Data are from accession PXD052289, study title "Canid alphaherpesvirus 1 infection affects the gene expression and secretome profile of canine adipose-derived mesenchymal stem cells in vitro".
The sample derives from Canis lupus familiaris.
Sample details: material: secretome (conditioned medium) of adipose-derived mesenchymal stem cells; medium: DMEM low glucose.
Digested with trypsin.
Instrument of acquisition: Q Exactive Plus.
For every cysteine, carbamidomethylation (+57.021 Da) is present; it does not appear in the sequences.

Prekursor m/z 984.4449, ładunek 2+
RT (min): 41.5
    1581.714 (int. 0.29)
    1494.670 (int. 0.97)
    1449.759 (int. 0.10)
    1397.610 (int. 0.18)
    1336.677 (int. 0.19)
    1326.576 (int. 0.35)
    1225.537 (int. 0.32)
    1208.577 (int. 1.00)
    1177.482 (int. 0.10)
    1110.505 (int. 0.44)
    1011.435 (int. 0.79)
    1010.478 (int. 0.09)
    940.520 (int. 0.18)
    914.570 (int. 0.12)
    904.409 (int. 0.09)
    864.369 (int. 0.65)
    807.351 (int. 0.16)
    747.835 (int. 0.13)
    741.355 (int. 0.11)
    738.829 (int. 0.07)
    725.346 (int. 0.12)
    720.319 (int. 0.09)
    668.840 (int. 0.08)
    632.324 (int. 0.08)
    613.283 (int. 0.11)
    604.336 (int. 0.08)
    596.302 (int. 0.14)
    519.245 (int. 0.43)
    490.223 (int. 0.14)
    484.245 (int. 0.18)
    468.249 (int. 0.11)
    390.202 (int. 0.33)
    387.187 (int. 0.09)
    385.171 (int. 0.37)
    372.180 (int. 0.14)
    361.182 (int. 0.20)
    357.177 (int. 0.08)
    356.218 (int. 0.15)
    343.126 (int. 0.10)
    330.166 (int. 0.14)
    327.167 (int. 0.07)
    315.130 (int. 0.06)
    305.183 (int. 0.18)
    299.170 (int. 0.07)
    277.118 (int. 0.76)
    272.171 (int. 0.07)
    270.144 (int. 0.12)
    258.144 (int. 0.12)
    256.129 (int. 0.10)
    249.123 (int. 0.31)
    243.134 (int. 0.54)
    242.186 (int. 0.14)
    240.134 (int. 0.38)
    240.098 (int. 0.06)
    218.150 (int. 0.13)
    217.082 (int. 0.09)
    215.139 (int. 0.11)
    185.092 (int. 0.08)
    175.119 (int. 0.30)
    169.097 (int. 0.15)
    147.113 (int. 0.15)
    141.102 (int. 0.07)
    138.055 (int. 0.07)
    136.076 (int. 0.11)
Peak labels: 175.119 = y1 +R, 361.182 = y3 +GE, 490.223 = y4 +E, 720.319 = y6 +TE, 807.351 = y7 +S, 864.369 = y8 +G, 1011.435 = y9 +F, 1110.505 = y10 +V, 1225.537 = y11 +D, 1326.576 = y12 +T, 1397.610 = y13 +A, 1494.670 = y14 +P, 747.835 = y14^2, 1581.714 = y15 +S, 258.144 = b3 +GSL, 387.187 = b4 +E, 738.829 = y14-H2O^2, 240.134 = b3-H2O, 725.346 = b8-H2O, 141.102 = internal PA-CO, 169.097 = internal PA, 185.092 = internal SP, 215.139 = internal LE-CO, 217.082 = internal ES, 243.134 = internal LE, 256.129 = internal SPA, 270.144 = internal PAT, 330.166 = internal SLE, 357.177 = internal SPAT, 385.171 = internal ESPA
Sequences that fit:
1. GSLESPATDVFGSTEEGER | 99%
Molecular formula: C81H126N22O35 | Bonds covered: 14 of 18 | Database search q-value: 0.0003 | Protein match: 26S proteasome non-ATPase regulatory subunit 12 (PSMD12, A0A8C0T990) | Residues: 331-349 | Protein's organism: Canis lupus